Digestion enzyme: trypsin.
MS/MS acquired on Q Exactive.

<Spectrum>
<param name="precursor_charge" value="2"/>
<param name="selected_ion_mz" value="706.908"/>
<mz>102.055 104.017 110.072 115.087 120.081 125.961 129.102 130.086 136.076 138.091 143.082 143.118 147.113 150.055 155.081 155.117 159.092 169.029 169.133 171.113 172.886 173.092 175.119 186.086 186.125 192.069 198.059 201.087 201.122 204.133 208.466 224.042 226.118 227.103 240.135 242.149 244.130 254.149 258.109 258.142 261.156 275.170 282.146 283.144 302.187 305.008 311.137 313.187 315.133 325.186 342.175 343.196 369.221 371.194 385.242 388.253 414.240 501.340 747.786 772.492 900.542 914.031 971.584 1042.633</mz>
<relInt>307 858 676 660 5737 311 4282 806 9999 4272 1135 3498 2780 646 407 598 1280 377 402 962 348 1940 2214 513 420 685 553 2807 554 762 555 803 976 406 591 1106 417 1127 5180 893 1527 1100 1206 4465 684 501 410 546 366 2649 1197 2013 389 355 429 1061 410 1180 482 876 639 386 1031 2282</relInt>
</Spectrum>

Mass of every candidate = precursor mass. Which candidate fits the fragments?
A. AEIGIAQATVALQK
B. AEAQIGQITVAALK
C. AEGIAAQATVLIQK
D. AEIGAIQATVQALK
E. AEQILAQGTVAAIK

Which one? C, AEGIAAQATVLIQK. Tally of matched b and y ions: 6 for A, 4 for B, 11 for C, 5 for D and 4 for E.

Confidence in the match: 0.99
Ion assignments:
258.109: b3
129.102: y1-H2O
201.087: b2
147.113: y1
1042.633: y10
343.196: a4
173.092: a2
342.175: internal AAQA
501.340: y4
242.149: internal GIA
275.170: y2
388.253: y3
971.584: y9
258.142: y2-NH3
772.492: y7
130.086: y1-NH3
900.542: y8
313.187: internal GIAA
385.242: internal ATVL
371.194: b4
102.055: Imm-E